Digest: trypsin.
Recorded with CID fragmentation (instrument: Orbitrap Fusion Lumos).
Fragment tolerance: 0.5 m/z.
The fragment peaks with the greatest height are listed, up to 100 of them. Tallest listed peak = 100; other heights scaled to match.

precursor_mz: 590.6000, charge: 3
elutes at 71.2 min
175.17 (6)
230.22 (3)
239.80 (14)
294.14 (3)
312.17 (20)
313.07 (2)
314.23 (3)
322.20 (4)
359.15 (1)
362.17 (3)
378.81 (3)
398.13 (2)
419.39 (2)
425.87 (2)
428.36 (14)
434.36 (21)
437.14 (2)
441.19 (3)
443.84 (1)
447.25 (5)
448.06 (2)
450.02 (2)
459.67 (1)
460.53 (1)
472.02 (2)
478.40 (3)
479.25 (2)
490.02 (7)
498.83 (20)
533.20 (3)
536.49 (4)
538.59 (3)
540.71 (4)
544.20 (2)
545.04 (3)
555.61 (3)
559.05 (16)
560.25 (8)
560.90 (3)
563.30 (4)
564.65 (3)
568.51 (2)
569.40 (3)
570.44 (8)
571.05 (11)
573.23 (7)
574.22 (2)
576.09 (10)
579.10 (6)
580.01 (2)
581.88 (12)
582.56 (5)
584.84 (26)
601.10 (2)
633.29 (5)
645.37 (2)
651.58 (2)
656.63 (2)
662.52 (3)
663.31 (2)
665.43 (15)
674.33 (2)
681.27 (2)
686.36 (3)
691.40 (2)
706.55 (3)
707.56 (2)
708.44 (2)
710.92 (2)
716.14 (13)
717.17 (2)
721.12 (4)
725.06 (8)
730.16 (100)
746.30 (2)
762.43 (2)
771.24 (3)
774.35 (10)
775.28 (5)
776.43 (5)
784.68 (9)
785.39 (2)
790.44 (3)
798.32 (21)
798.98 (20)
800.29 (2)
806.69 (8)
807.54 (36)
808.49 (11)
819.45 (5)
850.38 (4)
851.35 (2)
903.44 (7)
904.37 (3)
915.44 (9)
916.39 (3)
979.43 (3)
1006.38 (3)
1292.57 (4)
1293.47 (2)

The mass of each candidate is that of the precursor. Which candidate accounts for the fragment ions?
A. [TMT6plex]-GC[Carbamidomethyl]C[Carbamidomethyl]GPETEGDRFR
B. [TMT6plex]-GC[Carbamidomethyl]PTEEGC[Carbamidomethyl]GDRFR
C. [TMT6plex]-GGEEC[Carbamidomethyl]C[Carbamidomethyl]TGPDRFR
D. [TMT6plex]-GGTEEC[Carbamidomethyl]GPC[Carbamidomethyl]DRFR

[TMT6plex]-GC[Carbamidomethyl]PTEEGC[Carbamidomethyl]GDRFR (B).

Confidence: 99%
Peak assignments: 175.17 y_1+ +R, 322.20 y_2+ +F, 478.40 y_3+ +R, 239.80 y_3++, 434.36 y_7++, 498.83 y_8++ +E, 563.30 y_9++ +E, 662.52 y_11++ +PT, 447.25 b_2+ +[TMT6plex]-GC[Carbamidomethyl], 544.20 b_3+ +P, 645.37 b_4+ +T, 774.35 b_5+ +E, 903.44 b_6+ +E, 560.90 b_8++ +GC[Carbamidomethyl], 1292.57 b_10+ +GD, 725.06 b_11++ +R, 798.32 b_12++ +F, 633.29 y_5-NH3+, 584.84 precursor-H2O+++, 448.06 b_2+ 13C, 775.28 b_5+ 13C, 904.37 b_6+ 13C, 1293.47 b_10+ 13C